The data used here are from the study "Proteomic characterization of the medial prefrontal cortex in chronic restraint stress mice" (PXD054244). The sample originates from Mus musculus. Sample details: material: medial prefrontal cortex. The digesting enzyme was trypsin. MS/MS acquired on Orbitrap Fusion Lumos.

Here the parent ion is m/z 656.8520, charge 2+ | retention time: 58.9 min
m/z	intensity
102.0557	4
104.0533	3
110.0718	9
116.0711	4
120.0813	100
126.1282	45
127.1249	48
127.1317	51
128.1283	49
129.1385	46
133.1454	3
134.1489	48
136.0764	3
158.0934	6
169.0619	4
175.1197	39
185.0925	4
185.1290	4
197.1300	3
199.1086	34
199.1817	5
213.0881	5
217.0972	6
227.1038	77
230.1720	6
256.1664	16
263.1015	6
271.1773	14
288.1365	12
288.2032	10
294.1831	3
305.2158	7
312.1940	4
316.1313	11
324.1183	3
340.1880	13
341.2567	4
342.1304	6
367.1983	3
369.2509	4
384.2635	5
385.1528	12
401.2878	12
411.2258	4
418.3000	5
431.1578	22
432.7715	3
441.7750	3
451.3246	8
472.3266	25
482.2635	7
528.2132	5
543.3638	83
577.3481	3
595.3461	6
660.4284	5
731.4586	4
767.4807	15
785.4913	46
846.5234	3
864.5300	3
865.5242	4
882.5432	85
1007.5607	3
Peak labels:
| m/z | ion |
|---|---|
| 175.1197 | y1 +R |
| 288.2032 | y2 +I |
| 401.2878 | y3 +L |
| 472.3266 | y4 +A |
| 543.3638 | y5 +A |
| 785.4913 | y7 +EI |
| 882.5432 | y8 +P |
| 441.7750 | y8(2+) |
| 169.0619 | b2 +Q[-17.0265]G |
| 316.1313 | b3 +F |
| 431.1578 | b4 +D |
| 528.2132 | b5 +P |
| 158.0934 | y1-NH3 |
| 271.1773 | y2-NH3 |
| 384.2635 | y3-NH3 |
| 767.4807 | y7-H2O |
| 864.5300 | y8-H2O |
| 865.5242 | y8-NH3 |
| 432.7715 | y8-H2O(2+) |
| 288.1365 | a3 |
| 185.0925 | int. DP-CO |
| 185.1290 | int. IA |
| 199.1086 | int. PE-CO |
| 213.0881 | int. DP |
| 227.1038 | int. PE |
| 256.1664 | int. IAA |
| 263.1015 | int. FD |
| 324.1183 | int. DPE-H2O |
| 340.1880 | int. PEI |
| 342.1304 | int. DPE |
| 369.2509 | int. IAAL |
| 411.2258 | int. PEIA |
| 482.2635 | int. PEIAA |
| 595.3461 | int. PEIAAL |
| 102.0557 | imm E |
| 120.0813 | imm F |
Ranking:
  Q[-17.0265]GFDPEIAALIR (0.70)